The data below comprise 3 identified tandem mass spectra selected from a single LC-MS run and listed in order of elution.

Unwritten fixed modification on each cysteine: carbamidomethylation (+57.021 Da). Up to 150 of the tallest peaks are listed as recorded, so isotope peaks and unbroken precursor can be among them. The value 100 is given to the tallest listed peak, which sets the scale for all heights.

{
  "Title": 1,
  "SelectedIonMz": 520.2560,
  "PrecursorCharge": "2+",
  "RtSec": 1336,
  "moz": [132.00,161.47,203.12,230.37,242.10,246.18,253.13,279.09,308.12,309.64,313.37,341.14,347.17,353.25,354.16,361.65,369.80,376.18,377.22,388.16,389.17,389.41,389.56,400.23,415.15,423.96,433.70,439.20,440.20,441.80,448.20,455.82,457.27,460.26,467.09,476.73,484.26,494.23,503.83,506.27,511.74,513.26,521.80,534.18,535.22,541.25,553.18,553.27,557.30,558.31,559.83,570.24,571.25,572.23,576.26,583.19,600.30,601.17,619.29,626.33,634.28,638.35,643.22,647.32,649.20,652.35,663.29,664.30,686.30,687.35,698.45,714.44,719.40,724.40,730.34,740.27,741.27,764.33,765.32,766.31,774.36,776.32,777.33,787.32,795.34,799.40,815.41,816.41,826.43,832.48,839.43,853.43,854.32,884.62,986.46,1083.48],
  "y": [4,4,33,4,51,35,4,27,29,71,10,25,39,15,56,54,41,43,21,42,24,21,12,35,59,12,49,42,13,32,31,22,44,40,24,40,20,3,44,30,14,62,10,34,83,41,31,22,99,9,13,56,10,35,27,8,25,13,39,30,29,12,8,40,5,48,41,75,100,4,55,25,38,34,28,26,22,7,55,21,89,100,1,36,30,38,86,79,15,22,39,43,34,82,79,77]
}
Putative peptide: SHYFQMVK
P(correct): 0.90
Other possibilities: none found
Peak identities:
y2: 246.18
y3: 377.22
y5: 652.35
y6: 815.41
y7²⁺: 476.73
b3: 388.16
b4: 535.22
b5: 663.29
b6-H2O: 776.32
parent-NH3²⁺: 511.74
y6+i: 816.41

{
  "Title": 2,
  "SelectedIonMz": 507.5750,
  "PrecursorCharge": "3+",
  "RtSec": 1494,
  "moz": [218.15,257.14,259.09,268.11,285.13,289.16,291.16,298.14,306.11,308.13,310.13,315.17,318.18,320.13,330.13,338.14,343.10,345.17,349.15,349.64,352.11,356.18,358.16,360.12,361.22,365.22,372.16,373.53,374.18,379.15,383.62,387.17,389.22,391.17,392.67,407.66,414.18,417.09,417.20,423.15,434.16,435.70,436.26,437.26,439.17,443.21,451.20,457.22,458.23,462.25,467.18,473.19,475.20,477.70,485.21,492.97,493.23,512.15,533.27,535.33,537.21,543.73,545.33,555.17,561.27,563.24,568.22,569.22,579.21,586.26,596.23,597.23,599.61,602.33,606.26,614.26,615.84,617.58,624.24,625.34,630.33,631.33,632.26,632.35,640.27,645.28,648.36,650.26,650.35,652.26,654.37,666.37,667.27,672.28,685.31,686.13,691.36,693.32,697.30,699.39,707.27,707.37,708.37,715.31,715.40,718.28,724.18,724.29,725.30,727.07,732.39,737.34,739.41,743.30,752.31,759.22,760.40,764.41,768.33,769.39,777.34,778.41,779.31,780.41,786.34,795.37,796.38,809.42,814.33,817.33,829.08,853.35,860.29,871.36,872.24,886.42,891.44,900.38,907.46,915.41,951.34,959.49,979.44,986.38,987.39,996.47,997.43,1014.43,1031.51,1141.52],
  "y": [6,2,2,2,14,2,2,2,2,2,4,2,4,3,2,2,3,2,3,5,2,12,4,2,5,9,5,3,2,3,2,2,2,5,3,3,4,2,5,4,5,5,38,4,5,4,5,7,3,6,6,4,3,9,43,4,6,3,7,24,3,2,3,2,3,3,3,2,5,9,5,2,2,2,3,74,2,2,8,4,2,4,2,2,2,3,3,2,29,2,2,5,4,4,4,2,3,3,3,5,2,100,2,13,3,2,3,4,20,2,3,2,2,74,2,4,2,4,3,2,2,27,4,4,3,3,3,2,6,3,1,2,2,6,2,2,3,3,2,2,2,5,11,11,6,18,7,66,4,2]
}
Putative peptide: FHAEEEAGDVAFAK
P(correct): 0.99
Other possibilities: none found
Peak identities:
y2: 218.15
y3: 365.22
y4: 436.26
y5: 535.33
y6: 650.35
y7: 707.37
y8: 778.41
y9: 907.46
b2: 285.13
b3: 356.18
b4: 485.21
b5: 614.26
b6: 743.30
b6²⁺: 372.16
b7: 814.33
b8: 871.36
b9: 986.38
y6-H2O: 632.35
y8-H2O: 760.40
b6-H2O: 725.30
b8-H2O: 853.35
a2: 257.14
a5: 586.26
a6: 715.31
a7: 786.34
int(EE): 259.09
int(AEE): 330.13
int(VAFA): 389.22
y7+i: 708.37
b9+i: 987.39

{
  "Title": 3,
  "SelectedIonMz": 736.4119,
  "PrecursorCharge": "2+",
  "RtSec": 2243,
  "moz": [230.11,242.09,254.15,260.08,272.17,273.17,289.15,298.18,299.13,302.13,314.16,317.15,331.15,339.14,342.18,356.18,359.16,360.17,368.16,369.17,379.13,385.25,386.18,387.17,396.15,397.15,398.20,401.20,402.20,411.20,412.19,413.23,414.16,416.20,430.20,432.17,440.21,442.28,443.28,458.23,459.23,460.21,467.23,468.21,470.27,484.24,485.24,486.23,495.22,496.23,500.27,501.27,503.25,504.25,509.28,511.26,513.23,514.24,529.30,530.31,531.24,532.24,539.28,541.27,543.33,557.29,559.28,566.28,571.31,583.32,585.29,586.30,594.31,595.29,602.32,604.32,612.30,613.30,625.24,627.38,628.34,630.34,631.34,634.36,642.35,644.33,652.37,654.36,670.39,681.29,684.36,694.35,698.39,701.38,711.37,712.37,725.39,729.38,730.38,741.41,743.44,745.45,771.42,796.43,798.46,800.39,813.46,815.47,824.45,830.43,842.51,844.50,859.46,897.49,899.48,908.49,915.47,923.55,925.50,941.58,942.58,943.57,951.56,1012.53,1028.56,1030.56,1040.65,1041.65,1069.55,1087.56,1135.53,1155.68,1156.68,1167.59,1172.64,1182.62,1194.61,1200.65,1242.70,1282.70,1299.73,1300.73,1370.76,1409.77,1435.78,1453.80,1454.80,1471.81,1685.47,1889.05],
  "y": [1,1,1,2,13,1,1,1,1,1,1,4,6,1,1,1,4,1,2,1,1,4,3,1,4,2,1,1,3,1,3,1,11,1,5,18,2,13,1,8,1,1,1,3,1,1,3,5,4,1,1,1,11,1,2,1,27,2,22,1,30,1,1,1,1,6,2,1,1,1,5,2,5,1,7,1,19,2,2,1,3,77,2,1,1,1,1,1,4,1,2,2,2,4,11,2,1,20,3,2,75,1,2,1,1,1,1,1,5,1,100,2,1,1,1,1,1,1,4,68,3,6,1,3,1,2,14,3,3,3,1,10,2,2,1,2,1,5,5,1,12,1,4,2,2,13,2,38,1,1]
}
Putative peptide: TAGSDVVVITSGIPR
P(correct): 0.99
Other possibilities: none found
Peak identities:
y2: 272.17
y4: 442.28
y5: 529.30
y7: 743.44
y8: 842.51
y9: 941.58
y10: 1040.65
y11: 1155.68
y12: 1242.70
y13: 1299.73
y14: 1370.76
b3: 230.11
b4: 317.15
b5: 432.17
b6: 531.24
b8: 729.38
b11: 1030.56
b12: 1087.56
b13: 1200.65
y13-NH3: 1282.70
b4-H2O: 299.13
b5-H2O: 414.16
b6-H2O: 513.23
b7-H2O: 612.30
b8-H2O: 711.37
b9-H2O: 824.45
b10-H2O: 925.50
b11-H2O: 1012.53
b12-H2O: 1069.55
b13-H2O: 1182.62
a4: 289.15
a6: 503.25
a8: 701.38
parent: 1471.81
int(SDV): 302.13
int(GSDV): 359.16
int(SDVV): 401.20
y2+i: 273.17
y4+i: 443.28
a6+i: 504.25
b6-H2O+i: 514.24
y5+i: 530.31
b6+i: 532.24
b7-H2O+i: 613.30
b8-H2O+i: 712.37
b8+i: 730.38
y9+i: 942.58
y10+i: 1041.65
y11+i: 1156.68
y13+i: 1300.73

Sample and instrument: Species of origin: Flavobacterium johnsoniae. Cleavage enzyme: trypsin. What were the spectra measured on? timsTOF Pro.